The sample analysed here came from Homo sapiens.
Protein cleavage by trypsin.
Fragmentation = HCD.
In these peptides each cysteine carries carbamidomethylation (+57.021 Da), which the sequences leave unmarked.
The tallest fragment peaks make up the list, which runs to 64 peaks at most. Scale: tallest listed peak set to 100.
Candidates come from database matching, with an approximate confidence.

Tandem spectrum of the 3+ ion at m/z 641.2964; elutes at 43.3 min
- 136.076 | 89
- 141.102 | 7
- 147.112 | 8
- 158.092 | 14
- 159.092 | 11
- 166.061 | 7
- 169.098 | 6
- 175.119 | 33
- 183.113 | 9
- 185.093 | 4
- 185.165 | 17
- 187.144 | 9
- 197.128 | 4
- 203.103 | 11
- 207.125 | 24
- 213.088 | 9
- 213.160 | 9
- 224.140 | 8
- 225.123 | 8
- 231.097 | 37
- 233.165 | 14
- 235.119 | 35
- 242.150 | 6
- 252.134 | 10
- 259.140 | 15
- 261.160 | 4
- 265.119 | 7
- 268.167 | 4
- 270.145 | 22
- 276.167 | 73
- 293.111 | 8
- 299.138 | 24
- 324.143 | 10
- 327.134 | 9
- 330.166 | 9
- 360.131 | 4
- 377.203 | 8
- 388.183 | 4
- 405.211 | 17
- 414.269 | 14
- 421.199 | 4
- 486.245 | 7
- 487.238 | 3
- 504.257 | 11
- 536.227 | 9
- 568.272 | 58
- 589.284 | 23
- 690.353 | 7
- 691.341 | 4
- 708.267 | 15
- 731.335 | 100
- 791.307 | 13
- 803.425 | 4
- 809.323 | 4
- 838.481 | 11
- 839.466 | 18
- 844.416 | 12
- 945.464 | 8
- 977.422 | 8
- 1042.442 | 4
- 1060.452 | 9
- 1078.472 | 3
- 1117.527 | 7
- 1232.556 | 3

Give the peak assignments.
175.119 is y1, 276.167 is y2, 405.211 is y3, 568.272 is y4, 731.335 is y5, 844.416 is y6, 945.464 is y7, 1117.527 is y9, 1232.556 is y10, 270.145 is b2, 504.257 is b4, 977.422 is b8, 1078.472 is b9, 158.092 is y1-NH3, 259.140 is y2-NH3, 388.183 is y3-NH3, 252.134 is b2-H2O, 486.245 is b4-H2O, 487.238 is b4-NH3, 1060.452 is b9-H2O, 242.150 is a2, 203.103 is internal ET-CO, 207.125 is internal PH-CO, 213.088 is internal ET-H2O, 231.097 is internal ET, 235.119 is internal PH, 265.119 is internal YE-CO, 293.111 is internal YE, 299.138 is internal YY-CO, 327.134 is internal YY, 330.166 is internal DTI, 421.199 is internal PHW, 536.227 is internal PHWD, 136.076 is imm Y, 159.092 is imm W

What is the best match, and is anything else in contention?
1) [Acetyl]-LNPHWDGDTIYYETR, 99%